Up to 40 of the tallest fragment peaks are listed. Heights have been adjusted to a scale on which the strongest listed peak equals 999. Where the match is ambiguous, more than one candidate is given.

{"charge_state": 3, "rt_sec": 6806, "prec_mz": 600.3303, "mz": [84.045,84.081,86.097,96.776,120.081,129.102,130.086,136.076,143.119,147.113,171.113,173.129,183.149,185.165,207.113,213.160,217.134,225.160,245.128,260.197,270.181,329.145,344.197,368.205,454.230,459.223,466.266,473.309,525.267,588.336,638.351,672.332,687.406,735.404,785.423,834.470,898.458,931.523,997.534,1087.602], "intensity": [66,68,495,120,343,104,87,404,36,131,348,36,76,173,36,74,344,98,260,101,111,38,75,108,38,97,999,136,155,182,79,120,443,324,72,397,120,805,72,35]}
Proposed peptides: {"LVAVGNTFVYPIAGYSK": "very high"}
Modified residues: none
Chemical formula: C86H131N19O23
Theoretical neutral mass: 1797.9665 Da
Matched intensity: 35%
Bonds covered: 7 of 16
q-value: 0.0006
Source protein: D-methionine-binding lipoprotein MetQ (metQ, Q8X8V9)
Species: Escherichia coli
Precursor neutral mass: 1797.969 Da
Residues whose order the peaks leave open: L1-V2, A3-F8, V9-Y10, G14-S16
Fragment annotation: 147.11: y1 +K, 454.23: y4 +GYS, 525.27: y5 +A, 638.35: y6 +I, 735.40: y7 +P, 368.21: y7^2, 997.53: y9 +VY, 213.16: b2 +LV, 129.10: y1-H2O, 130.09: y1-NH3, 785.42: b8-NH3, 185.17: a2, 84.08: K-NH3 immonium, 86.10: L/I immonium, 120.08: F immonium, 136.08: Y immonium
Apparently also in the isolation window: IGVPFVDGGVIK, 2+, precursor 600.85. Ions: 171.11: b2, 260.20: y2, 270.18: b3, 473.31: y5, 588.34: y6, 687.41: y7, 834.47: y8, 931.52: y9

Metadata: Organisms in this study: Escherichia coli and Bacillus subtilis subsp. subtilis 6051-HGW. Cell pellets lysed in SDS/DTT buffer at 95 °C, FASP tryptic digestion; 400-800 ng peptides on C18 precolumn and 50 cm PepMap C18 column, 140 min gradient, Q Exactive Plus, MS1 resolution 70,000, data-dependent MS/MS. Sample details: strain: K12; material: cells; medium: M9 minimal medium with glucose; treatment: glucose-2-13C labeling; dose: 0% 13C2 glucose (natural abundance). Protease: trypsin. Recorded with HCD fragmentation (instrument: Q Exactive Plus).